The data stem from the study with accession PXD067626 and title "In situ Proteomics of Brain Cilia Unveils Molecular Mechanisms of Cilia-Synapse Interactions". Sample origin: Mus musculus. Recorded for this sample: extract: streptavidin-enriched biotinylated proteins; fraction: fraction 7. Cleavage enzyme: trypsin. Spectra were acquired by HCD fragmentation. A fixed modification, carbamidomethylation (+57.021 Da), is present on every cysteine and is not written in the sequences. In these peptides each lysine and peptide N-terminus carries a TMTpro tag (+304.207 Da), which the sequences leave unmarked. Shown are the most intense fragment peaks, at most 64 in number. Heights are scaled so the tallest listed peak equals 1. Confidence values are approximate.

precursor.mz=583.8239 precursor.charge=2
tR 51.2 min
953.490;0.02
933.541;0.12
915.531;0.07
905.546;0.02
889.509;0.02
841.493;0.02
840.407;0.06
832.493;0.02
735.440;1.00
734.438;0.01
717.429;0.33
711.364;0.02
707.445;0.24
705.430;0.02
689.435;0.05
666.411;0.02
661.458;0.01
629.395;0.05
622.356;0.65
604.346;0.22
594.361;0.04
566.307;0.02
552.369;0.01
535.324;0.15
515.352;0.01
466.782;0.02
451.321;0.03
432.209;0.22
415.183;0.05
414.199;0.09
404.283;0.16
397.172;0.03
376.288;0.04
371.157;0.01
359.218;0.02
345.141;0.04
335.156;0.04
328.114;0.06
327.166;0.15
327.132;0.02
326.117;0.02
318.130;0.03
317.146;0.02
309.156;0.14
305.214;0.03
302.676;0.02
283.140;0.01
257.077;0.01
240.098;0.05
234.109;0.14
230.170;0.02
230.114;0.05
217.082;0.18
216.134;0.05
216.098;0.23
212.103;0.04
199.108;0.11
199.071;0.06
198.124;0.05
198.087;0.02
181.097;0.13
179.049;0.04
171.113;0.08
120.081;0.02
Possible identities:
- VMSLPTQS (confidence 99%)
Mods: only the fixed ones
Calculated mass: 1165.6338 Da
Precursor error: -0.4 ppm
Cleavages seen: 6 of 7
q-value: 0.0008
From protein: Syntaxin-binding protein 5 (Stxbp5, Q8K400)
Protein's organism: Mus musculus
Measured neutral mass: 1165.633 Da
Residues the ladder does not order: Q7-S8
Fragment matches:
mz,ion
234.109,y_2
335.156,y_3
432.209,y_4
404.283,b_1
535.324,b_2
622.356,b_3
735.440,b_4
832.493,b_5
933.541,b_6
216.098,y_2-18
217.082,y_2-17
317.146,y_3-18
318.130,y_3-17
414.199,y_4-18
415.183,y_4-17
604.346,b_3-18
717.429,b_4-18
915.531,b_6-18
376.288,a_1
594.361,a_3
707.445,a_4
905.546,a_6
171.113,internal PT-28
181.097,internal PT-18
199.108,internal PT
212.103,internal TQ-18
230.114,internal TQ
309.156,internal PTQ-18
327.166,internal PTQ
305.214,whole tag